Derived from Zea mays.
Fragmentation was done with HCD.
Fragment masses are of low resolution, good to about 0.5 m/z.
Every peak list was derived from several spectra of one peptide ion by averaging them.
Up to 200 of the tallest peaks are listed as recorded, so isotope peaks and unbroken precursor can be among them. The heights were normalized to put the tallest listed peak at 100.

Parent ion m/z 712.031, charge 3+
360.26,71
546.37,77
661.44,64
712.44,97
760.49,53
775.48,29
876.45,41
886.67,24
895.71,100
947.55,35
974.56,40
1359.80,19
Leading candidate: TDKPYGIGGGLTVDVDAN[Deamidated]GRK, 90%
Mods: deamidation on N18; Chemical formula: C91H148N26O33; Calculated monoisotopic mass: 2133.0702 Da; Explained intensity: 73%; Bonds covered: 7 of 20
Identified fragments: 895.71 y18++, 546.37 y5, 360.26 y3, 661.44 y6, 760.49 y7, 974.56 y9, 775.48 b7, 886.67 y18-H2O++, 1359.80 y14